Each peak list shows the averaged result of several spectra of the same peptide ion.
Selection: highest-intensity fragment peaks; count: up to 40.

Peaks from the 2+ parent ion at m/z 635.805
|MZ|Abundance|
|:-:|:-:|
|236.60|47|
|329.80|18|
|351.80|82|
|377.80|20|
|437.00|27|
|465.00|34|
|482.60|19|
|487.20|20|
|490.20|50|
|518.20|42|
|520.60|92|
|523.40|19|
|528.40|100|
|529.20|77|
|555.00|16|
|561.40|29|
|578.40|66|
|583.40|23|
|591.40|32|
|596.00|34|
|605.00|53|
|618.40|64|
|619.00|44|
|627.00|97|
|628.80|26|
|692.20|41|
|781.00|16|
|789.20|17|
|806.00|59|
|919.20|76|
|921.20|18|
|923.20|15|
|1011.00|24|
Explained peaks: [(490.20, "y5"), (605.00, "y6"), (692.20, "y7"), (806.00, "y8"), (919.20, "y9"), (528.40, "y10++"), (578.40, "y11++"), (351.80, "b3"), (465.00, "b4"), (781.00, "b7"), (923.20, "b9"), (789.20, "y8-NH3"), (437.00, "a4"), (627.00, "precursor-H2O++")]
Peptide call: DVHLNSDAASNK (prob. 0.99)
Modifications: none; Formula: C51H83N17O21; Theoretical neutral mass: 1269.5949 Da; Intensity explained: 53%

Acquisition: The sample was taken from Danio rerio. The peptide ions were fragmented by CID. Fragment tolerance: 0.5 m/z.